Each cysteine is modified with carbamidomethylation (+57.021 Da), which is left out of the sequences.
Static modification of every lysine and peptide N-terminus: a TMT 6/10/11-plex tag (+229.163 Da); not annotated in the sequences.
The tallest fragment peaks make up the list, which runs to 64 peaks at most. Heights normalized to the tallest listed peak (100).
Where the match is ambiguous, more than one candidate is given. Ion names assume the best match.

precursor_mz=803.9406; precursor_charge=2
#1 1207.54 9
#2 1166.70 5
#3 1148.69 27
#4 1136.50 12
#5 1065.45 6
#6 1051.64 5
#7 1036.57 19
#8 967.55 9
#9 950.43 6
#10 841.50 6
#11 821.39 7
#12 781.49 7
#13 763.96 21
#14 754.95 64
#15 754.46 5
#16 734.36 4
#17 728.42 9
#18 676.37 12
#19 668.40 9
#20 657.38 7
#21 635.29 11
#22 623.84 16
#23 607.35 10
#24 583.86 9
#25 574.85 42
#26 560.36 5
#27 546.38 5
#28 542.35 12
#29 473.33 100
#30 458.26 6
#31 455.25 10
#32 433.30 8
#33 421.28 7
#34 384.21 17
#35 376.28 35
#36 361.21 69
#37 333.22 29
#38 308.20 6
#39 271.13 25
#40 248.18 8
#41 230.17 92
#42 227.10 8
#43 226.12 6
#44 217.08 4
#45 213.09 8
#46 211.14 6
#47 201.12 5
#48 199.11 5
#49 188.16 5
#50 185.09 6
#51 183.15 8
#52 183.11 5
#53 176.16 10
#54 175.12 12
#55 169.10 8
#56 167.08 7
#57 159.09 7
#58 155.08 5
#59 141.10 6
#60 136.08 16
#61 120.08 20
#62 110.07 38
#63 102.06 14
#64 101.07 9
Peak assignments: 183.15 = int. PL-28, 211.14 = int. PL, 230.17 = tag ion, 308.20 = int. PPL, 333.22 = a1, 361.21 = b1, 376.28 = y1, 421.28 = int. PPLI, 458.26 = b2, 473.33 = y2, 542.35 = y3-98, 574.85 = y9-98^2, 607.35 = int. PPLIAD, 623.84 = y9^2, 657.38 = y4-98, 668.40 = b4, 728.42 = y5-98, 754.95 = p-98^2, 781.49 = b5, 841.50 = y6-98, 967.55 = b7, 1036.57 = b8-98, 1051.64 = y8-98, 1148.69 = y9-98
First choice: MPPLIADS[Phospho]PK
Estimated confidence: 99%
Formula: C64[13C]8H122N13[15N]2O21PS; Calculated monoisotopic mass: 1605.8607 Da; Mass error: +3.7 ppm; Intensity explained: 61%; Cleavages seen: 7 of 9; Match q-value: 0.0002; From protein: 5'-AMP-activated protein kinase catalytic subunit alpha-2 (Prkaa2, Q8BRK8); Measured neutral mass: 1605.867 Da; Order not shown by the fragments: P3-L4, A6-D7

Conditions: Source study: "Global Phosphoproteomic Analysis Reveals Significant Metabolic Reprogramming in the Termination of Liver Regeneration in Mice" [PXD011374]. Sample: Mus musculus. Conditions of this sample: material: liver; extract: phosphopeptides (IMAC enrichment). The proteins had been digested by trypsin. The peptide ions were fragmented by HCD; the mass spectrometer was Q Exactive Plus.